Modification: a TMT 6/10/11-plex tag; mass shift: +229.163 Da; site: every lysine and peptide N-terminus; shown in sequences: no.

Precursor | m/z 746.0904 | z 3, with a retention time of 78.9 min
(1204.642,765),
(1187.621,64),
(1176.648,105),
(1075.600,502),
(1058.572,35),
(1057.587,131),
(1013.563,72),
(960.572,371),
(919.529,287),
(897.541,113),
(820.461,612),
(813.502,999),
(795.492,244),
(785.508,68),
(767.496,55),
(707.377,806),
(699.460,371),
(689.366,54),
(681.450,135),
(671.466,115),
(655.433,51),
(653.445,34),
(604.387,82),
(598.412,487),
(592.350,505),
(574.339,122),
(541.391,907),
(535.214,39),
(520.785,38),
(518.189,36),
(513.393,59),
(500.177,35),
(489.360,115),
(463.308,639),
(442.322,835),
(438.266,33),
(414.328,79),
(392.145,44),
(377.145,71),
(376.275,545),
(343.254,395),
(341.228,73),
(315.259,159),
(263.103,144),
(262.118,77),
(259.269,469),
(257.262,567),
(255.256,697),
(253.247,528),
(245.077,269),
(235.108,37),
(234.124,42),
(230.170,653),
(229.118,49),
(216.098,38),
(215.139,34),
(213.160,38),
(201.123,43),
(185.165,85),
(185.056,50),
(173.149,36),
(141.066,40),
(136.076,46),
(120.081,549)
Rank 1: IVVGTNFDEIVLDESK
Confidence: near certain
Other contenders: n/a
Modified residues: only the fixed ones
Elemental formula: C95[13C]8H168N20[15N]2O32
Calculated mass: 2235.2404 Da
Error: +4.0 ppm
Backbone bonds with an ion: 15 of 15
Taxon: Pisum sativum
Precursor neutral mass: 2235.249 Da
Stretches of unproven order: none
Identified fragments: 376.28 y1 | 463.31 y2 | 592.35 y3 | 707.38 y4 | 820.46 y5 | 919.53 y6 | 343.25 b1 | 442.32 b2 | 541.39 b3 | 598.41 b4 | 699.46 b5 | 813.50 b6 | 960.57 b7 | 1075.60 b8 | 1204.64 b9 | 574.34 y3-H2O | 689.37 y4-H2O | 681.45 b5-H2O | 795.49 b6-H2O | 1057.59 b8-H2O | 1058.57 b8-NH3 | 1187.62 b9-NH3 | 315.26 a1 | 414.33 a2 | 513.39 a3 | 671.47 a5 | 785.51 a6 | 1176.65 a9 | 185.17 int(IV-CO) | 201.12 int(LD-CO) | 213.16 int(IV) | 216.10 int(TN) | 229.12 int(LD) | 234.12 int(NF-CO) | 235.11 int(FD-CO) | 245.08 int(DE) | 262.12 int(NF) | 263.10 int(FD) | 377.15 int(NFD) | 392.15 int(FDE) | 120.08 imm F | 230.17 cleaved tag

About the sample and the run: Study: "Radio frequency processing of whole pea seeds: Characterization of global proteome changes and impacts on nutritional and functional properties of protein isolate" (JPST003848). The sample analysed here came from Lathyrus oleraceus subsp. oleraceus. The digestion used trypsin. Instrument | Q Exactive.